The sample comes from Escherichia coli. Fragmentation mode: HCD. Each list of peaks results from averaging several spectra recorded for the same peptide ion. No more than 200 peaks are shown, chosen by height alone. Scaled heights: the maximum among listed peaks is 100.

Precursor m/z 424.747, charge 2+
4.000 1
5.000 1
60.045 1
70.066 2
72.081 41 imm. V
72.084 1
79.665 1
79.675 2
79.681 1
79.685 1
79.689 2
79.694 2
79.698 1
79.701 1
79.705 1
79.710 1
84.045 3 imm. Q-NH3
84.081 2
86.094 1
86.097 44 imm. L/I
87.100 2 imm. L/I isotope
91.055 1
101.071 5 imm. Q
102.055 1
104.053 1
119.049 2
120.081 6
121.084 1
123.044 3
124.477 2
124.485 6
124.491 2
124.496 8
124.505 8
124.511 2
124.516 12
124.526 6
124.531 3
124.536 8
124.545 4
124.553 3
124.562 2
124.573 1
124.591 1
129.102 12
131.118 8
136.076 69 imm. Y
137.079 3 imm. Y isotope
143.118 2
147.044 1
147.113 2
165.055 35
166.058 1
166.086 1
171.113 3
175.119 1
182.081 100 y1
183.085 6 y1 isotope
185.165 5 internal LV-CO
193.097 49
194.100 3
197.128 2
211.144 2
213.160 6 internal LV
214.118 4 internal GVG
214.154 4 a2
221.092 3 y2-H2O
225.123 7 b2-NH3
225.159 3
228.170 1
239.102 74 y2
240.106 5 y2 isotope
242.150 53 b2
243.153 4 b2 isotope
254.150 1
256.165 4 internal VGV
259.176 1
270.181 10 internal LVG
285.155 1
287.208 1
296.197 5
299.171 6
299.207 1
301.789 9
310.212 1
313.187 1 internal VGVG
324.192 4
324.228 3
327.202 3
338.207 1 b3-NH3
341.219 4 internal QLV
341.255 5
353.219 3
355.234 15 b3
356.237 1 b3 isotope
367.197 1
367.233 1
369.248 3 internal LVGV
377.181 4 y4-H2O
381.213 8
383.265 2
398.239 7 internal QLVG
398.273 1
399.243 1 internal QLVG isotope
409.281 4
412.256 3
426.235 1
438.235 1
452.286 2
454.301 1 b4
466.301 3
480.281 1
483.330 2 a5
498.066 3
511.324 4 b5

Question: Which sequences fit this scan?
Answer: LQLVGVGY (confidence 99%)

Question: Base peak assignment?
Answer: At m/z 182.081: y1, corresponding to the last residue (Y), charge 1+.